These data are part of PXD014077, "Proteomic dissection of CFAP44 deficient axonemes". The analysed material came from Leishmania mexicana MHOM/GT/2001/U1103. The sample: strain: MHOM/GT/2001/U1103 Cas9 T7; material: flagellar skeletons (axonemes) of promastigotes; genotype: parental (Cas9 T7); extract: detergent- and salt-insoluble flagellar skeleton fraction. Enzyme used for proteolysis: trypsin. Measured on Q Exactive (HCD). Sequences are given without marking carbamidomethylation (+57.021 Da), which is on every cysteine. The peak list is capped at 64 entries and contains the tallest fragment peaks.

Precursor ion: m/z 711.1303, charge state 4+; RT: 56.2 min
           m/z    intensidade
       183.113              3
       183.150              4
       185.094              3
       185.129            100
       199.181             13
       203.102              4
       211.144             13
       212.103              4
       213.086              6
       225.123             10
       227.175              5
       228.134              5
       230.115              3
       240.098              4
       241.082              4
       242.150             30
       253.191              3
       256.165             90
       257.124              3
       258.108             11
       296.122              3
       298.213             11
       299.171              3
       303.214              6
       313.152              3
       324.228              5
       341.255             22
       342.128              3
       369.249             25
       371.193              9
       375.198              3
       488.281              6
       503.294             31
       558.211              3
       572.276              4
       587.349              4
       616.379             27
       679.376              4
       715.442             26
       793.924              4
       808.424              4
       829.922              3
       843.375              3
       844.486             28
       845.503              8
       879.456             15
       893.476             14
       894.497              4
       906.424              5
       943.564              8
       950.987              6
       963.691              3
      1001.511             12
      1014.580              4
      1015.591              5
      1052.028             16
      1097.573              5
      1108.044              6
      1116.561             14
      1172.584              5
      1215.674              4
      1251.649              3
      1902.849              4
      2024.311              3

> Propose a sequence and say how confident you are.
LAAILQETTDAESQRAEAVEVLAERK
Conf.: high, 99%

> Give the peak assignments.
- b(2), 185.129
- b(3), 256.165
- y(4), 503.294
- LQ internal, 242.150
- y(7), 844.486
- y(5), 616.379
- y(6), 715.442
- b(4), 369.249
- a(4), 341.255
- y(19)(2+), 1052.028
- y(16)(2+), 893.476
- y(20)(2+), 1116.561
- IL-CO internal, 199.181
- y(18)(2+), 1001.511
- AIL internal, 298.213
- QE internal, 258.108
- LQE internal, 371.193
- y(8), 943.564
- y(17)(2+), 950.987
- y(20)-NH3(2+), 1108.044
- y(2), 303.214
- IL internal, 227.175
- QE-H2O internal, 240.098
- TT internal, 203.102
- QE-CO internal, 230.115
- TT-H2O internal, 185.094
Apparently also in the isolation window: AGQPIVMSGEADVAEANAYIK, 3+, precursor 712.02. Ions: b(3) 257.124, y(6) 679.376, y(7) 808.424, y(8) 879.456